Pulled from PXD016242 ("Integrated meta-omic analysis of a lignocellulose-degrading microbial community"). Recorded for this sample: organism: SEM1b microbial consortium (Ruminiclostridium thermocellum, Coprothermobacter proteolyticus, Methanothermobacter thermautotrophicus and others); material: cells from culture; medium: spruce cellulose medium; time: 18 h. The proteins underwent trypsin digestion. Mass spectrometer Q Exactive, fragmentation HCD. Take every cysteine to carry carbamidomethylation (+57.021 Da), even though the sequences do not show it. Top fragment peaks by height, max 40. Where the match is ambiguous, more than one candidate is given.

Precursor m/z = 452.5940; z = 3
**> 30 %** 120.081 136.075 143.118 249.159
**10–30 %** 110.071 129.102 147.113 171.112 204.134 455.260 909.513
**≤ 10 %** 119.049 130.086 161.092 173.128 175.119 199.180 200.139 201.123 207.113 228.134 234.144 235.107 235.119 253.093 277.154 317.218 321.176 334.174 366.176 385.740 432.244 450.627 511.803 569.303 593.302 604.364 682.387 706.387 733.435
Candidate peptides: {"GLYIGGLLHDIGK": "99%"}
Modifications: none
Molecular formula: C63H102N16O17
Monoisotopic mass: 1354.7609 Da
Mass error: -0.5 ppm
Explained intensity: 76%
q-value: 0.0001
Source protein: Sensory box protein (COPRO5265_0032, B5Y6K7)
Measured neutral mass: 1354.760 Da
Stretches of unproven order: G1-L2, G5-L7
Labelled peaks: 110.071 imm H, 129.102 y1-18, 130.086 y1-17, 136.075 imm Y, 143.118 a2, 147.113 y1, 171.112 b2, 204.134 y2, 228.134 int IGG, 249.159 int LY-28, 253.093 int HD, 277.154 int LY, 317.218 y3, 334.174 b3, 366.176 int LHD, 432.244 y4, 455.260 y9^2+, 511.803 y10^2+, 569.303 y5, 682.387 y6, 909.513 y9